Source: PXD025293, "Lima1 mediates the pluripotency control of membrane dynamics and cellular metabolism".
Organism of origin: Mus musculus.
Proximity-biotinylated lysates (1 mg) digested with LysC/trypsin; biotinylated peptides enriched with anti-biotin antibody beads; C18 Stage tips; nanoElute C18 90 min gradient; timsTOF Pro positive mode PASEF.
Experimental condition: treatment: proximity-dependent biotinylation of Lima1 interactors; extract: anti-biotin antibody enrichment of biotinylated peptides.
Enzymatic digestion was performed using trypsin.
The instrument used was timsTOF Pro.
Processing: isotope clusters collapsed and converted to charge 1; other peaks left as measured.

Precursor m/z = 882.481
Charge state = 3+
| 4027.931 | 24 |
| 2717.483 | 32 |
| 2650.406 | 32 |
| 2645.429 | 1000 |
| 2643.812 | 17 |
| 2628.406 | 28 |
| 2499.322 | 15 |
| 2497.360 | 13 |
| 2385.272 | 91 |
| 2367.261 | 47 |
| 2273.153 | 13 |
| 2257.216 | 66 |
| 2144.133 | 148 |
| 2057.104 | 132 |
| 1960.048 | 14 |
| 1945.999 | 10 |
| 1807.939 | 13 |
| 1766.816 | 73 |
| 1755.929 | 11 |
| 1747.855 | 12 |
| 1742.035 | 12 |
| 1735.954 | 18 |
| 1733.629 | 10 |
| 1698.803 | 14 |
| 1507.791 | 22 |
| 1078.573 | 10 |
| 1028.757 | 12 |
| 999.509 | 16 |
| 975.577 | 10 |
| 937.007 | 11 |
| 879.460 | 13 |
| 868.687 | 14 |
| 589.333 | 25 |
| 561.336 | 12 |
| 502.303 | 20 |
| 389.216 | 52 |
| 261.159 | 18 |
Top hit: FLQLSPSHYALLHYHHGAVTLLK
Chance of being right: 99%
Could also be: nothing close
PTMs: none
Formula: C126H189N33O30
Theoretical neutral mass: 2644.4278 Da
Share of listed intensity explained: 82%
Bonds covered: 11 of 22
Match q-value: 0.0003
Protein's organism: Mus musculus
Specificity: one end was not made by the enzyme
Peak labels:
261.159 b2+
389.216 b3+
502.303 b4+
561.336 a5+
589.333 b5+
937.007 y16++
975.577 y9+
1507.791 b13+
1735.954 y15+
1960.048 y17+
2057.104 y18+
2144.133 y19+
2257.216 y20+
2273.153 b20+
2367.261 y21-H2O+
2385.272 y21+
2499.322 b22+
2645.429 precursor+